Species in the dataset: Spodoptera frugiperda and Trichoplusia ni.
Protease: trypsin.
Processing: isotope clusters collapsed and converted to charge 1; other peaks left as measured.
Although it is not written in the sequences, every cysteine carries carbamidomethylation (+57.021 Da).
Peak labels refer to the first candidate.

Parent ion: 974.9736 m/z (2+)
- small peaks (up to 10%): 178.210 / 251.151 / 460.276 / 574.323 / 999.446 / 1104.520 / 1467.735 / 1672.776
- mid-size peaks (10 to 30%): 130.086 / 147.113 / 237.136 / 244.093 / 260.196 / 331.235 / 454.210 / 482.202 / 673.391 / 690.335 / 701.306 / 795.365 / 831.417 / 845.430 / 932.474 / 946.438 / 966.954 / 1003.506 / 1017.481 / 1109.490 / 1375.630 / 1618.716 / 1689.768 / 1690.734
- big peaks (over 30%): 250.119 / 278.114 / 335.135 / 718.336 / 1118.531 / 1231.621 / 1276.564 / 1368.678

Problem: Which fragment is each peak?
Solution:
  130.086 y1-NH3
  147.113 y1
  237.136 internal VH
  244.093 internal NE
  250.119 a2
  251.151 internal HL
  260.196 y2
  278.114 b2
  331.235 y3
  335.135 b3
  454.210 a4
  460.276 y4
  482.202 b4
  574.323 y5
  673.391 y6
  690.335 a6
  701.306 b6-NH3
  718.336 b6
  831.417 b7
  845.430 y8
  932.474 y9
  946.438 b8
  1003.506 y10
  1017.481 b9
  1104.520 b10
  1118.531 y11
  1231.621 y12
  1276.564 b12
  1368.678 y13
  1375.630 b13
  1467.735 y14
  1618.716 b15
  1689.768 b16

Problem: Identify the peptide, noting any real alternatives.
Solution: {"NYGFVHLDASGDVNEAIK": "almost certain"}